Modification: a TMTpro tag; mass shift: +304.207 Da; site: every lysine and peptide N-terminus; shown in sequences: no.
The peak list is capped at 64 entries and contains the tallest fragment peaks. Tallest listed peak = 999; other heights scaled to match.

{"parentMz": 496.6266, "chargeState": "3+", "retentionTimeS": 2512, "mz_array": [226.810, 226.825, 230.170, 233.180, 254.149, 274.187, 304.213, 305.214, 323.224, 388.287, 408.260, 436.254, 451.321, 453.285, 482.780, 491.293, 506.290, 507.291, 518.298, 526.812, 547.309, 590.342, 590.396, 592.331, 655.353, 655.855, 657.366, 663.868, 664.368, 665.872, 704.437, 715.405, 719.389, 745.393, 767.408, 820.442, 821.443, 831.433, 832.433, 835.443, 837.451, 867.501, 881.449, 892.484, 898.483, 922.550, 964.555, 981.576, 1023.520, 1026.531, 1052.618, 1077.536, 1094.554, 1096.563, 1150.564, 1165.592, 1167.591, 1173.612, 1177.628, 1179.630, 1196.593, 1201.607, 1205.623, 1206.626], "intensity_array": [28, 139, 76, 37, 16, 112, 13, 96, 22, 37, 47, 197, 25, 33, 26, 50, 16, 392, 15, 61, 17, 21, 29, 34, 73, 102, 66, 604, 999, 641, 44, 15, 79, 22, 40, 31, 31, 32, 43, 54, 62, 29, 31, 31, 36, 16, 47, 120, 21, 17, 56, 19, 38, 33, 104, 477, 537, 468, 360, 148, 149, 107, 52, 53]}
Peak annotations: y_2(2+) 304.213; cleaved tag 305.214; a_1 408.260; b_1 436.254; y_5-NH3(2+) 482.780; y_5(2+) 491.293; b_2 507.291; y_6-NH3(2+) 518.298; y_6(2+) 526.812; y_2-NH3 590.396; y_3-NH3 704.437; b_4 767.408; y_4-NH3 867.501; b_5 881.449; y_5-NH3 964.555; y_5 981.576; y_6 1052.618
Peptide: MAPYNKR, 95%
Elemental formula: C54[13C]14H112N14[15N]4O16S; Calculated monoisotopic mass: 1486.8575 Da; Cleavages seen: 4 of 6; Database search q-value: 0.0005; Taxon: Bdellovibrio bacteriovorus; Neutral mass: 1486.858 Da; Residues whose order the peaks leave open: P3-Y4, K6-R7

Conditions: The sample was taken from Bdellovibrio bacteriovorus HD100. Sample details: strain: HD100 and K-12 MG1655; material: cell pellet; genotype: wild type; medium: Ca/HEPES buffer. Protease for the digest: trypsin. The instrument used was Orbitrap Fusion Lumos.